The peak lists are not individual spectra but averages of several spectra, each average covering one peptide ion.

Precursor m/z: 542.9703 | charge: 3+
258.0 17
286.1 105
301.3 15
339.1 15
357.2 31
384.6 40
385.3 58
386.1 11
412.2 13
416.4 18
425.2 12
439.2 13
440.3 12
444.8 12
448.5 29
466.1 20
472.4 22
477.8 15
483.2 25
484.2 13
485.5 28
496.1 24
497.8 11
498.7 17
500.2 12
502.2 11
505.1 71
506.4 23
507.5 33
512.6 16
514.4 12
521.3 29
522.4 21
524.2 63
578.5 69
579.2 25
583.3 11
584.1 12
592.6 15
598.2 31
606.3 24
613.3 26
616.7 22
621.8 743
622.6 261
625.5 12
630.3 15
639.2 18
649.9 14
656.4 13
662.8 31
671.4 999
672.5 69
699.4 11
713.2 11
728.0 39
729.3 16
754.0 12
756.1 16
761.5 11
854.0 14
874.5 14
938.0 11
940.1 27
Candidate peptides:
#1 DGLVSFIQHTLQLR [99%]
Calculated mass: 1625.8889 Da | Bonds covered: 6 of 13 | Species: Schizosaccharomyces pombe | Stretches of unproven order: D1-G2, F6-I7, Q8-L11, Q12-R14
Fragment matches:
258.0 17 none
286.1 105 b3
301.3 15 none
339.1 15 none
357.2 31 none
384.6 40 none
385.3 58 b4
386.1 11 b4 iso1
412.2 13 none
416.4 18 none
425.2 12 none
439.2 13 none
440.3 12 none
444.8 12 none
448.5 29 y7++
466.1 20 none
472.4 22 b5
477.8 15 none
483.2 25 none
484.2 13 none
485.5 28 none
496.1 24 none
497.8 11 none
498.7 17 none
500.2 12 none
502.2 11 none
505.1 71 none
506.4 23 none
507.5 33 none
512.6 16 none
514.4 12 none
521.3 29 none
522.4 21 none
524.2 63 none
578.5 69 y9++
579.2 25 none
583.3 11 none
584.1 12 none
592.6 15 none
598.2 31 none
606.3 24 b11++
613.3 26 none
616.7 22 none
621.8 743 y10++
622.6 261 none
625.5 12 none
630.3 15 none
639.2 18 none
649.9 14 none
656.4 13 none
662.8 31 none
671.4 999 y11++
672.5 69 none
699.4 11 none
713.2 11 none
728.0 39 y12++
729.3 16 none
754.0 12 none
756.1 16 none
761.5 11 none
854.0 14 none
874.5 14 none
938.0 11 none
940.1 27 none

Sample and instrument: The sample under study is from Schizosaccharomyces pombe. MS/MS fragmentation: CID. Fragment masses are of low resolution, good to about 0.5 m/z.